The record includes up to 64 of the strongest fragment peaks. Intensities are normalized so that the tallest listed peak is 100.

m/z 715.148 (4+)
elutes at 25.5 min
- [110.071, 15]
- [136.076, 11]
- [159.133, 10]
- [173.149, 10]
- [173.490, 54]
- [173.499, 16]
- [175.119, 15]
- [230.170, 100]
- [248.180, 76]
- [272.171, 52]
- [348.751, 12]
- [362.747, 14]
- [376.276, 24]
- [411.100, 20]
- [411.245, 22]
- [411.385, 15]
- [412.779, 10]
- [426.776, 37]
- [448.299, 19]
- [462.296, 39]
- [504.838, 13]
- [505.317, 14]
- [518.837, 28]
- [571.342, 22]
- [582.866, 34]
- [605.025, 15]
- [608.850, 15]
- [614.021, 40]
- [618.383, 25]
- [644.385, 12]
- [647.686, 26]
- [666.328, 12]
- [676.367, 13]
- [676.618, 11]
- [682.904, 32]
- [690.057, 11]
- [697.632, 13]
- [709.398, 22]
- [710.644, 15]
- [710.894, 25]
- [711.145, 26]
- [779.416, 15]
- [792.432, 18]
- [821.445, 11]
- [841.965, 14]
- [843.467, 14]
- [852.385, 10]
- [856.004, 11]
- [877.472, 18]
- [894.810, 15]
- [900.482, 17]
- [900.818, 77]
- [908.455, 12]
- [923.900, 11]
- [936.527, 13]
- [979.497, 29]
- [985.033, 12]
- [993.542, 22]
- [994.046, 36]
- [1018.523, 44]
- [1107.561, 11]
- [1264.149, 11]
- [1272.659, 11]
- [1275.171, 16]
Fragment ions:
* 376.276 = y1
* 505.317 = y2
* 792.432 = y5
* 1018.523 = y7
* 821.445 = y10 2+
* 608.850 = b7 2+
* 856.004 = b9 2+
* 614.021 = b10 3+
* 710.644 = parent-H2O 4+
* 710.894 = parent-NH3 4+
* 110.071 = imm(H)
* 230.170 = tag ion
* 711.145 = parent-NH3 4+ 13C
Peptide call: (+229.16)-INSK(+229.16)GEEHK(+229.16)EPESAEEK(+229.16)
Certainty: 90%
Formula: C112[13C]16H209N27[15N]4O41 | Theoretical neutral mass: 2856.5640 Da | Backbone bonds with an ion: 6 of 16 | Residues whose order the peaks leave open: I1-E7, H8-K9, P11-E12, S13-E15
Probable second peptide in the scan: (+229.16)-K(+229.16)HQALQAEIAGHEPR, charge 3, m/z 715.08; its peaks: y1 175.119, y2 272.171, y6 666.328, y7 779.416, y8 908.455, y9 979.497

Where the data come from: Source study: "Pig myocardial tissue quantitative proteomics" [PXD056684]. Taxonomy: Sus scrofa domesticus. Proteolysis was carried out with trypsin. MS instrument: Orbitrap Fusion | fragmentation: HCD.